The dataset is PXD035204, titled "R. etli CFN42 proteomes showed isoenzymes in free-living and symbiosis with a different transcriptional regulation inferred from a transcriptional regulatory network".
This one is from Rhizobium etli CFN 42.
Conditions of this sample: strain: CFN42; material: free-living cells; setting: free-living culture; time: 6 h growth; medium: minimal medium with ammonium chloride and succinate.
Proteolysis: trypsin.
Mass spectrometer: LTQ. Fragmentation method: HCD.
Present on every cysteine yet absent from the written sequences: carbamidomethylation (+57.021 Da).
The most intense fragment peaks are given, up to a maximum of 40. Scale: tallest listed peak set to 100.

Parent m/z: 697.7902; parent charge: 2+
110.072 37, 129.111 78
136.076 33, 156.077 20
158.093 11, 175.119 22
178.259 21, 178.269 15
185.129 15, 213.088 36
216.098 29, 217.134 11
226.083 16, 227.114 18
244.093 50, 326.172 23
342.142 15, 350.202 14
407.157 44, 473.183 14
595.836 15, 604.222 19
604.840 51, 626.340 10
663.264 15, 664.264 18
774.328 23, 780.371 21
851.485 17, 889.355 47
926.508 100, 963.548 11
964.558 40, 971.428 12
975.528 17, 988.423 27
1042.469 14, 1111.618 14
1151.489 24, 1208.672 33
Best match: NEYVDGLMMDAH - high
Calculated monoisotopic mass: 1393.5642 Da
Precursor error: +1.2 ppm
Bond coverage: 9 of 11
Species: Rhizobium etli
Neutral mass: 1393.566 Da
Cleavage: one end was not made by the enzyme
Order not shown by the fragments: N1-E2, G6-L7
Peak identities:
- b2, 244.093
- y8, 889.355
- b3, 407.157
- H immonium, 110.072
- Y immonium, 136.076
- a2, 216.098
- y9, 988.423
- y10, 1151.489
- y7, 774.328
- y1, 156.077
- y5, 604.222
- y2, 227.114
- b2-H2O, 226.083
- y3, 342.142
- y4, 473.183